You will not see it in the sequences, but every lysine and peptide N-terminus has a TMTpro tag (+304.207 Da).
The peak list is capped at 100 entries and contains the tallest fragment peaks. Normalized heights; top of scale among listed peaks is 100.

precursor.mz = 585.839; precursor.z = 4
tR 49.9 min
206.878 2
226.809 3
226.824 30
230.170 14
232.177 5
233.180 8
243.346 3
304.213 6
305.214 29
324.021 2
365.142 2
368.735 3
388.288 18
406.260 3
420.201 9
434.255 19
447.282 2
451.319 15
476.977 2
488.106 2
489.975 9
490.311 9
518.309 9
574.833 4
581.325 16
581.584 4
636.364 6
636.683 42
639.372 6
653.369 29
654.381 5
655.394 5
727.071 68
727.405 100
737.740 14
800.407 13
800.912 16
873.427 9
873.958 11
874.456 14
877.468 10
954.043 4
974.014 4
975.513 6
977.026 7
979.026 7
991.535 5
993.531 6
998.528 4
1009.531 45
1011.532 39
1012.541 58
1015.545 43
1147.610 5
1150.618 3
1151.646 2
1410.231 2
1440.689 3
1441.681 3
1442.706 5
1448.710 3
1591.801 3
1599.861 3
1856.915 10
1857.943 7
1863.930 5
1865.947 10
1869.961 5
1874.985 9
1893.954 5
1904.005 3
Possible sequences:
* EFYEKPTTERK	90%
PTMs: only the fixed ones; Molecular formula: C88[13C]21H173N19[15N]6O30; Theoretical neutral mass: 2339.3307 Da; Explained intensity: 19%; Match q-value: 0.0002
Identified fragments: 304.213 y2²⁺, 305.214 intact tag, 368.735 y3²⁺, 406.260 a1, 434.255 b1, 451.319 y1, 489.975 y7³⁺, 490.311 y7³⁺ isotope, 518.309 y6²⁺, 581.325 b2, 581.584 prec-NH3⁴⁺, 636.364 y10³⁺, 653.369 b5²⁺, 873.427 b4, 954.043 y10²⁺

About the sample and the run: The digestion used trypsin. The mass spectrometer used for acquisition was Orbitrap Fusion Lumos.